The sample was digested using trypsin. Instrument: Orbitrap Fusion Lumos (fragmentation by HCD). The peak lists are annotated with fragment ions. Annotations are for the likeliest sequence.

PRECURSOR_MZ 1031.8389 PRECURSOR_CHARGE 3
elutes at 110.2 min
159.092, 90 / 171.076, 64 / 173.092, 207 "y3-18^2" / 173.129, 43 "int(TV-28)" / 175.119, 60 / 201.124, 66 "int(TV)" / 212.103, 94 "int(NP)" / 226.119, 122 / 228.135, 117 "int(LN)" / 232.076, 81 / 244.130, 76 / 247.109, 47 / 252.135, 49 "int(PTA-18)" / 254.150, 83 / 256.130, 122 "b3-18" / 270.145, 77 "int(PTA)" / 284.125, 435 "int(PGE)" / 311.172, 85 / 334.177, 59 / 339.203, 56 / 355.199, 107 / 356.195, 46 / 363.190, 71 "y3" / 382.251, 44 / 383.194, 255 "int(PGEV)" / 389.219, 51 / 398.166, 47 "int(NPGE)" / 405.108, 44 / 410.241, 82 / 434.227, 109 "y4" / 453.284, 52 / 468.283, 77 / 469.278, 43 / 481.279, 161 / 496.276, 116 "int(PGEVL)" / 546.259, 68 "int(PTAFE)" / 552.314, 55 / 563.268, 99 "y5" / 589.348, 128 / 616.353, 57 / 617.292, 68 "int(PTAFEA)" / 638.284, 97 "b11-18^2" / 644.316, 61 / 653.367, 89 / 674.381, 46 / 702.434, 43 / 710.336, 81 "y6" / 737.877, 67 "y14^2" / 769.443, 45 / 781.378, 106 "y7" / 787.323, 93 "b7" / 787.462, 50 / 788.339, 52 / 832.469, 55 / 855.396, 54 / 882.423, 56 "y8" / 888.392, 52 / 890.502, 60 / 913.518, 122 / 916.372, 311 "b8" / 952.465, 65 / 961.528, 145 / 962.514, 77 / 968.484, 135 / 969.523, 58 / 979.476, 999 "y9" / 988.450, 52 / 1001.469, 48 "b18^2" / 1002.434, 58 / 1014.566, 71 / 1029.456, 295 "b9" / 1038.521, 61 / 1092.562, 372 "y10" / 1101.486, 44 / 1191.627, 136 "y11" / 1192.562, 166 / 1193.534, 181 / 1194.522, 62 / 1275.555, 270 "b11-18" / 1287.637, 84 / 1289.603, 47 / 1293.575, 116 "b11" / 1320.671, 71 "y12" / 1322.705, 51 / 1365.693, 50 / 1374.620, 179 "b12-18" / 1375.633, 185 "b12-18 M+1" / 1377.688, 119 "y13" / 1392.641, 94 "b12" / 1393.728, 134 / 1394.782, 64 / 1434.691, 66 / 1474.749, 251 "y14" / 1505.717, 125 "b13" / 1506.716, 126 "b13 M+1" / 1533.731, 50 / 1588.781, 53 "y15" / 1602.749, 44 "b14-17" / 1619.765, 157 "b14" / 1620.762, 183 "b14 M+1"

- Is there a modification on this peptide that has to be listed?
  No, there is none to report.

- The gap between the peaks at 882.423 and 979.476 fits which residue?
  The spacing comes out at 97.053. That corresponds to proline (P), residue mass 97.053.

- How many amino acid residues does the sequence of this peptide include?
  A total of 28 residues.

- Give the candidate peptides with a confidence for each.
  SSVMNMHEIYTVLNPGEVLPTAFEASEK
ID confidence: 99%

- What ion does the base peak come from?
  The ion observed at m/z 979.476 is y9. It represents the last 9 residues (PTAFEASEK), charge 1+.

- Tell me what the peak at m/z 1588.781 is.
  Assignment for m/z 1588.781: y15, i.e. the last 15 residues (NPGEVLPTAFEASEK), charge 1+.

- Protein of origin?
  Tubulointerstitial nephritis antigen-like (TINAGL1, Q9GZM7), residues 185 to 212.

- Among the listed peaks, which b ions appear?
  b7, b8, b9, b11, b12, b13, b14 and b18.